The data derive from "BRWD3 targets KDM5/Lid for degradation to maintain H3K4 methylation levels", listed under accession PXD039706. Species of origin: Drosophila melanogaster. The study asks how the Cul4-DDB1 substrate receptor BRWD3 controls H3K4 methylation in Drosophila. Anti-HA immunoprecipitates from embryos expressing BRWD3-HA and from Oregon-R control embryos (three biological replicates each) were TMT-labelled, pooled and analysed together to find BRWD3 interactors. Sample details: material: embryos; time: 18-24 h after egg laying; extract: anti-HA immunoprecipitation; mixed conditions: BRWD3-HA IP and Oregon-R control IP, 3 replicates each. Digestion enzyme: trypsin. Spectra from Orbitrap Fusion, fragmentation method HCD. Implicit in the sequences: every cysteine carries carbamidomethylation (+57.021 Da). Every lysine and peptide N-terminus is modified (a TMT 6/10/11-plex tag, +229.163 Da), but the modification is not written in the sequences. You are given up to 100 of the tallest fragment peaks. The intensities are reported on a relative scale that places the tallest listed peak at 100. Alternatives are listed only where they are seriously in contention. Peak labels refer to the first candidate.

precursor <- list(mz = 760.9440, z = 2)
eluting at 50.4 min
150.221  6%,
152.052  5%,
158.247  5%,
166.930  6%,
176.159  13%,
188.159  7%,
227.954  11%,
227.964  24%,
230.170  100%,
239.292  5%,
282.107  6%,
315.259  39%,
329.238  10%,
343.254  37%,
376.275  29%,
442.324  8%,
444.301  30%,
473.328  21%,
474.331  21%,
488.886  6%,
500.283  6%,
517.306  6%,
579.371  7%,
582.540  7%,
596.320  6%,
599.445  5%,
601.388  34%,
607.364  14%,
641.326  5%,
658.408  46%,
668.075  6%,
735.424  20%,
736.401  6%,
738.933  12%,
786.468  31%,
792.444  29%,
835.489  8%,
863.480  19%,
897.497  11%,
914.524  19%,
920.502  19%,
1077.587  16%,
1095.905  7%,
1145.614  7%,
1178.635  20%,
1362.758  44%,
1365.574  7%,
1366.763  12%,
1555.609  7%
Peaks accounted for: 230.170 [cleaved tag] | 658.408 [y4] | 315.259 [a1] | 343.254 [b1] | 601.388 [y3] | 786.468 [y6] | 444.301 [b2] | 792.444 [b5] | 376.275 [y1] | 735.424 [b4] | 1178.635 [y9] | 914.524 [y7] | 863.480 [b6] | 920.502 [b7] | 1077.587 [y8] | 607.364 [b3] | 897.497 [y7-17] | 835.489 [a6] | 1145.614 [b9] | 579.371 [a3]
Putative peptide: ITYQGAGPQK
Confidence: confident
Molecular formula: C63[13C]8H115N15[15N]2O19 | Calculated monoisotopic mass: 1519.8764 Da | Precursor error: -2.0 ppm | Explained intensity: 65% | Bond coverage: 8 of 9 | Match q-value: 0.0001 | Protein's organism: Drosophila melanogaster | Order taken from the database: P8-Q9